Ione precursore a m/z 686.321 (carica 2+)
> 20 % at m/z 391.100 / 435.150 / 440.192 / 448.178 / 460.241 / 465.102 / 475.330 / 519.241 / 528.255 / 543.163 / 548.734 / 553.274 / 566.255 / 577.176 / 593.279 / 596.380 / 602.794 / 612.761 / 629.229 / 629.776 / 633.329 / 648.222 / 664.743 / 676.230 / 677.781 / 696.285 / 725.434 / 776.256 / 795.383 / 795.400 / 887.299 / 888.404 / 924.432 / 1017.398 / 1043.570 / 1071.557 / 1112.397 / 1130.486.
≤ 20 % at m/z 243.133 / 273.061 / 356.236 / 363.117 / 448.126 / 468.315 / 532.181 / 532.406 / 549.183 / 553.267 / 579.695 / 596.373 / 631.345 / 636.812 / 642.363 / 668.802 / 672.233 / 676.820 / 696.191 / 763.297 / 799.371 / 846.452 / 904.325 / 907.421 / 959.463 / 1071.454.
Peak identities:
y5: 776.256
y6 +Q: 904.325
y7 +L: 1017.398
y8 +L: 1130.486
y9 2+ +Q: 629.776
b4: 468.315
b5 +Q: 596.380
y6-NH3: 887.299
Best hit: LQLLQEDY[Phospho]NR
Est. probability: 99%
Lower-ranked matches: none
Modifications: phosphorylation on Y8
Theoretical neutral mass: 1370.6231 Da
Matched intensity: 17%
Bond coverage: 5 of 9
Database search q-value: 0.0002
Protein: Rho guanine nucleotide exchange factor 12 (ARHGEF12, Q9NZN5)
Protein positions: 220-229
Protein's organism: Homo sapiens
Neutral mass: 1370.627 Da
Residues the ladder does not order: E6-R10

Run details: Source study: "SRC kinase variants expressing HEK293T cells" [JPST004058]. Source organism: Homo sapiens. Sample details: strain: HEK293T; material: cell lysate; extract: TiO2 phosphopeptide enrichment. The protease used was trypsin.